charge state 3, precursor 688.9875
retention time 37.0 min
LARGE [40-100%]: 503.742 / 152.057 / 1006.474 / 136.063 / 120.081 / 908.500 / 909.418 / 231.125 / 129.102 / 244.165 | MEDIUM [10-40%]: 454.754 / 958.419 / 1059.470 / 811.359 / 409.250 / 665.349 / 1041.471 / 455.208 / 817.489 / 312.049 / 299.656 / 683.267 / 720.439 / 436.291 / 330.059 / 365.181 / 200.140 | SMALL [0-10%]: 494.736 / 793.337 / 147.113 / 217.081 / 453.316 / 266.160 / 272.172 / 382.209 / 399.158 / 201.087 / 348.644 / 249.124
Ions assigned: y8++ at 503.742, y8 at 1006.474, F immonium at 120.081, y8-H3PO4 at 908.500, y7 at 909.418, y1-H2O at 129.102, y2 at 244.165, y8-H3PO4++ at 454.754, b8 at 958.419, b9 at 1059.470, b7 at 811.359, b9-H2O at 1041.471, y7++ at 455.208, internal-PPLK at 436.291, y8-H2O++ at 494.736, b7-H2O at 793.337, y1 at 147.113, internal-SE at 217.081, b2 at 266.160, internal-EA at 201.087, internal-FT at 249.124
Proposed peptide: KHSEEAEFTPPLKC(cam)S(ph)PK
ID confidence: 0.90
Precursor error: +0.9 ppm
Share of listed intensity explained: 62%
Bonds covered: 7 of 16
Protein: DNA-directed RNA polymerase I subunit RPA43 (POLR1F, Q3B726)
Position in protein: 314-330
Species: Homo sapiens
Measured neutral mass: 2063.941 Da
Order not shown by the fragments: K1-H2, S3-E7, P11-S15

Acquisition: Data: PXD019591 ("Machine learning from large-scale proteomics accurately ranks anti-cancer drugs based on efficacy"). This one is from Homo sapiens. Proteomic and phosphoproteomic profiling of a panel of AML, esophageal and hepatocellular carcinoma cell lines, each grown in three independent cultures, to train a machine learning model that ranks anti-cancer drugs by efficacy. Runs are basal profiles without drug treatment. Enzymatic digestion was performed using trypsin. Run on Q Exactive Plus.